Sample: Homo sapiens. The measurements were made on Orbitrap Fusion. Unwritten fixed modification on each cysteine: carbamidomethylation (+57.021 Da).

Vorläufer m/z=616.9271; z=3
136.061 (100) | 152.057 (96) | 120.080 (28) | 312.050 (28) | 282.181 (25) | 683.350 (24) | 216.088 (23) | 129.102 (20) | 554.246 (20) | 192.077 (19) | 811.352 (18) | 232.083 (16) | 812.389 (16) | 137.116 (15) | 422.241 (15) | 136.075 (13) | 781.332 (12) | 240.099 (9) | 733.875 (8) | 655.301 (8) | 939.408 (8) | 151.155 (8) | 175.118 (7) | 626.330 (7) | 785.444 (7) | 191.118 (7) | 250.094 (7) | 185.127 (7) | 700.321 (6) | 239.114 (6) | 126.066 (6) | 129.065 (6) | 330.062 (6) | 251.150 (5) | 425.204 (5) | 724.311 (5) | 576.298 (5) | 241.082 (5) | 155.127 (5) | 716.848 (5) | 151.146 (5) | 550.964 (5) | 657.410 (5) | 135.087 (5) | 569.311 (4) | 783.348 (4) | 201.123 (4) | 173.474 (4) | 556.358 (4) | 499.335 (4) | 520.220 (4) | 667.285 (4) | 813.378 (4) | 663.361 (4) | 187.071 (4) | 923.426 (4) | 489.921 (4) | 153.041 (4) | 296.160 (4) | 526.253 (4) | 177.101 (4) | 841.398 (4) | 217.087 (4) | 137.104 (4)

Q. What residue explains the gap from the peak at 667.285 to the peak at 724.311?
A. The match is glycine (G): gap 57.026, residue mass 57.021.

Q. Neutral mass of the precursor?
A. The neutral mass is 1847.759 Da, from (m/z − 1.00728) × 3.

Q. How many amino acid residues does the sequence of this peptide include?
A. 15 residues.

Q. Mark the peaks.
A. y1 = 185.13; y2 = 282.18; y4 = 520.22; y5 = 667.29; y6 = 724.31; y7 = 781.33; b2 = 296.16; b3 = 425.20; b4 = 554.25; b6 = 811.35; b7 = 939.41; y3-H2O^2+ = 216.09; y4-H3PO4 = 422.24; y5-H3PO4 = 569.31; y6-H3PO4 = 626.33; y7-H3PO4 = 683.35; y8-H3PO4 = 812.39; a4 = 526.25; a6 = 783.35; immonium F = 120.08

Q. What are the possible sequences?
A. R(+10.01)EEEEQQEGGFAS(+79.97)PR(+10.01) [secure]

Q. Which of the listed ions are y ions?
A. y1, y2, y4, y5, y6 and y7.